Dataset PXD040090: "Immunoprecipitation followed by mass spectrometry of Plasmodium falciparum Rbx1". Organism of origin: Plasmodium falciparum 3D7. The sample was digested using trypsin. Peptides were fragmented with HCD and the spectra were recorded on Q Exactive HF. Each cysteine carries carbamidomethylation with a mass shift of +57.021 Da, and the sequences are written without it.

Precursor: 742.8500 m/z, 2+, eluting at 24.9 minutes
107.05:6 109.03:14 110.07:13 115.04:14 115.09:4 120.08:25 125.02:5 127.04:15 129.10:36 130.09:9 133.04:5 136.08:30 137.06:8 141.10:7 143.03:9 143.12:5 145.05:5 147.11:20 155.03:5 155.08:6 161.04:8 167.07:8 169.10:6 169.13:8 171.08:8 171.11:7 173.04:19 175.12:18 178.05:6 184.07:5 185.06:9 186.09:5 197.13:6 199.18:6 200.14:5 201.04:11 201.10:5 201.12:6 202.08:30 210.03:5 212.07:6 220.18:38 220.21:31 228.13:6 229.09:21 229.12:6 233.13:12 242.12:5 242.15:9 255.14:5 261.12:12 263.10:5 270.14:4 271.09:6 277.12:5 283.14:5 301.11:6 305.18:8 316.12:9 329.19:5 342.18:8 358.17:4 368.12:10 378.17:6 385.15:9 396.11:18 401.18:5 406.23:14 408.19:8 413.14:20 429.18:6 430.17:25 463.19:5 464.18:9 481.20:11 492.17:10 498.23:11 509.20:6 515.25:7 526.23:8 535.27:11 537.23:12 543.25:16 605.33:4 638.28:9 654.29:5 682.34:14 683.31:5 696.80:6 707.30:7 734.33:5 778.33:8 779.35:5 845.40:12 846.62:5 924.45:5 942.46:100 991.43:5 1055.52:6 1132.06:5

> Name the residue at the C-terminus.
The residue is lysine (K).

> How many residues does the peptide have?
Number of residues: 13.

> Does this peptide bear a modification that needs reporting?
Nope.

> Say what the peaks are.
y8 = 942.46, y1-H2O = 129.10, b2 = 202.08, Y immonium = 136.08, b4 = 430.17, F immonium = 120.08, b4-NH3 = 413.14, y1 = 147.11, b5 = 543.25, y6 = 682.34, y4 = 406.23, internal-PYFE = 537.23, y7 = 845.40, y5 = 535.27, y1-NH3 = 130.09, b2-NH3 = 185.06, b3 = 316.12, internal-NNI = 342.18, b5-NH3 = 526.23, y3 = 305.18, internal-PYF = 408.19, y2-NH3 = 201.12, internal-FET = 378.17, y2-H2O = 200.14, b2-H2O = 184.07, y8-H2O = 924.45

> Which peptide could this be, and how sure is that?
SNNNIPYFETSAK - high

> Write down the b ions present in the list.
b2, b3, b4 and b5.

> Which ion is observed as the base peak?
The peak at m/z 942.46 comes from y8, that is, the last 8 residues (PYFETSAK), charge 1+.